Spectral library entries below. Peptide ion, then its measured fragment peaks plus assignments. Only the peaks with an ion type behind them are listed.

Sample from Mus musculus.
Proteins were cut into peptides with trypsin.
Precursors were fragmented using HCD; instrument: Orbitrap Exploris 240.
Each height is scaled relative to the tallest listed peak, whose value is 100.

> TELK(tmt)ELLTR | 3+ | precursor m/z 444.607
158.0920 12 y(1)-NH3
175.1186 58 y(1)
197.1281 9 int(LT-H2O)
203.1023 100 a(2)
215.1386 19 int(LT)
230.1696 86 whole tag
231.0971 69 b(2)
259.1395 15 y(2)-NH3
276.1659 10 y(2)
389.2499 38 y(3)
471.3484 25 int(LK(tmt))
487.3068 14 int(K(tmt)E)
494.8203 61 y(6)^2
502.3342 37 y(4)
551.3622 97 y(7)^2
600.3909 35 int(ELK(tmt))
606.8781 9 y(8)-H2O^2
613.3645 10 y(5)-H2O
615.8825 16 y(8)^2
631.3762 51 y(5)
713.4725 9 int(LK(tmt)EL)
Reliability: 0.99

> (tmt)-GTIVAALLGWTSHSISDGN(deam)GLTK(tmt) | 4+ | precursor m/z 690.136
110.0710 18 immonium H
159.0914 15 immonium W
225.0978 10 int(SH)
230.1697 17 whole tag
244.1079 5 int(GW)
376.2753 37 y(1)
388.2393 6 b(2)
477.3230 100 y(2)
501.3226 15 b(3)
590.4081 12 y(3)
600.3916 29 b(4)
647.4285 24 y(4)
671.4281 54 b(5)
679.8586 6 y(11)^2
742.4648 88 b(6)
759.9333 5 b(13)-H2O^2
762.4539 7 y(5)
803.4528 6 b(14)-H2O^2
803.9558 8 b(14)-H2O^2 iso1
812.4561 7 b(14)^2
812.9594 8 b(14)^2 iso1
819.4767 12 y(6)
855.5504 38 b(7)
895.4507 8 y(15)^2
943.4767 9 y(16)-NH3^2
968.6320 12 b(8)
1003.5267 6 y(8)-H2O
1021.5366 14 y(8)
1025.6548 13 b(9)
1134.6201 5 y(9)
1221.6503 12 y(10)
Reliability: 0.99

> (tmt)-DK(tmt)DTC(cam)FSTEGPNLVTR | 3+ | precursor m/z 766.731
120.0806 11 immonium F
175.1186 42 y(1)
230.1696 60 whole tag
345.1966 17 b(1)
409.2440 100 b(3)^2
459.7680 12 b(4)^2
539.7831 37 b(5)^2
613.3172 30 b(6)^2
647.8273 13 b(7)-H2O^2
656.8333 31 b(7)^2
698.3517 17 b(8)-H2O^2
699.4129 21 y(6)
707.3562 20 b(8)^2
756.4354 76 y(7)
760.7261 19 parent-H2O^3
771.8777 38 b(9)^2
800.3886 37 b(10)^2
885.4783 26 y(8)
905.9366 34 b(12)^2
977.4979 20 y(15)^2
986.5255 30 y(9)
1073.5542 49 y(10)
1220.6270 19 y(11)
1380.6556 11 y(12)
1481.7041 35 y(13)
Reliability: 0.99